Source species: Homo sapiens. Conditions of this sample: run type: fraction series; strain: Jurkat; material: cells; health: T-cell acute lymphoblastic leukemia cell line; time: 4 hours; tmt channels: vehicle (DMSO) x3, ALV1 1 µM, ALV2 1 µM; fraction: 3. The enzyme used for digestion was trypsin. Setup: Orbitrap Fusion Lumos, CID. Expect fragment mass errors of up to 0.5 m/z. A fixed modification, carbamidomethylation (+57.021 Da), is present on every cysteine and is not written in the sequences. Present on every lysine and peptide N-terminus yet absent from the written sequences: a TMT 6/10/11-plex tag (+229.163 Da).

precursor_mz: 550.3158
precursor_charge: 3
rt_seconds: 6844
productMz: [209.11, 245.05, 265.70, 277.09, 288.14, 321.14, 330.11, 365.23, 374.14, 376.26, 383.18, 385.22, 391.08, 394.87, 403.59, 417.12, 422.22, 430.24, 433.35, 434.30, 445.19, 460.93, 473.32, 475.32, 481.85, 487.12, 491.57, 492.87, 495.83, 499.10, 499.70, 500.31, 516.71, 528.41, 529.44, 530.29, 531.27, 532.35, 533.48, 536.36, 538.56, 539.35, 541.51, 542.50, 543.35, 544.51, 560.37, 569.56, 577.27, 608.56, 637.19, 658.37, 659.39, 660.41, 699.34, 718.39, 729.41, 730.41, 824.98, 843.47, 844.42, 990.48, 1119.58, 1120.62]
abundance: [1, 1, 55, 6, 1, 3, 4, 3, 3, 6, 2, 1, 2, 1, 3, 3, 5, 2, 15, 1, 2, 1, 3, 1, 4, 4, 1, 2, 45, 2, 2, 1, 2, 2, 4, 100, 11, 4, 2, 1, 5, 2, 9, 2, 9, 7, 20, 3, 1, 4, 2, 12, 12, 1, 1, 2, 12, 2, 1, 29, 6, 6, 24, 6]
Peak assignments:
- y1, 376.26
- y2, 433.35
- y3, 530.29
- y3++, 265.70
- y4, 659.39
- y5++, 403.59
- b3, 543.35
- b4, 658.37
- b5, 729.41
- b5++, 365.23
- b6, 843.47
- b6++, 422.22
- b7, 990.48
- b7++, 495.83
- b8, 1119.58
- b8++, 560.37
- y2 isotope, 434.30
- y3 isotope, 531.27
- y4 isotope, 660.41
- b5 isotope, 730.41
- b6 isotope, 844.42
- b8 isotope, 1120.62
Proposed sequence: SLLDANFEPGK (confidence 99%)
Mods: only the fixed ones
Elemental formula: C69[13C]8H123N15[15N]2O22
Calculated mass: 1647.9238 Da
Share of listed intensity explained: 78%
Cleavages seen: 8 of 10
Protein match: Ubiquitin carboxyl-terminal hydrolase 47 (USP47, Q96K76)
Location: 111-121
Observed mass: 1647.926 Da